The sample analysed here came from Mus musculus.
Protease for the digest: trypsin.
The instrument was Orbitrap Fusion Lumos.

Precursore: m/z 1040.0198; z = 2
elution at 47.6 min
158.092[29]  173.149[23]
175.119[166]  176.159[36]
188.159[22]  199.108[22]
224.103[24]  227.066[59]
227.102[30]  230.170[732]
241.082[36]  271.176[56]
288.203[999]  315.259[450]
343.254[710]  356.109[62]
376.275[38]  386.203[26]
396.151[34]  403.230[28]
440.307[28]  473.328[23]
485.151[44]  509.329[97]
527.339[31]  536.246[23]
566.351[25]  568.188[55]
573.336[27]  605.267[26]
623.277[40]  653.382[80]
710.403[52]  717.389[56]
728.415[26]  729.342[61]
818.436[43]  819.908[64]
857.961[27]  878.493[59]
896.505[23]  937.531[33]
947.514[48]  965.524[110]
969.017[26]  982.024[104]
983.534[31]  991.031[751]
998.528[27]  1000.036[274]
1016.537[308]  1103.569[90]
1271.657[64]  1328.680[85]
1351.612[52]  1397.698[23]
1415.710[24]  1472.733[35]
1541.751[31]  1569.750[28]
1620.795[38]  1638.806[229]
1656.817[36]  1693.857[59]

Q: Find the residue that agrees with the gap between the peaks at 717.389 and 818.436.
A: The step is 101.047; threonine (T) has residue mass 101.048 and matches it.

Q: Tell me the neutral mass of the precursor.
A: From (m/z − 1.00728) × 2 we get 2078.025 Da.

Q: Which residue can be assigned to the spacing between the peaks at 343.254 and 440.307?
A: Subtraction gives 97.053, which matches the residue mass of proline (P) (97.053).

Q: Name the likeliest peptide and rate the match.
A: (+229.16)-LPS(+79.97)GSGPASPTTGSAVDIR (prob. 0.95)

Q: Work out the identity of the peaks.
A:
y1-NH3+: 158.092
y1+: 175.119
int(PT): 199.108
cleaved tag: 230.170
y2-NH3+: 271.176
y2+: 288.203
a1+: 315.259
b1+: 343.254
y3-NH3+: 386.203
y3+: 403.230
b2+: 440.307
b3-H3PO4+: 509.329
b4-H3PO4+: 566.351
y5+: 573.336
b5-H3PO4+: 653.382
b6-H3PO4+: 710.403
y7+: 717.389
y8+: 818.436
y18-H3PO4++: 819.908
b8-H3PO4+: 878.493
b9-H3PO4+: 965.524
precursor-H3PO4++: 991.031
y10-H2O+: 998.528
y10+: 1016.537
y11+: 1103.569
y13+: 1271.657
y14+: 1328.680
y15-H2O+: 1397.698
y15+: 1415.710
y16+: 1472.733
y17-H3PO4+: 1541.751
y18-H3PO4+: 1638.806
b17-H3PO4+: 1693.857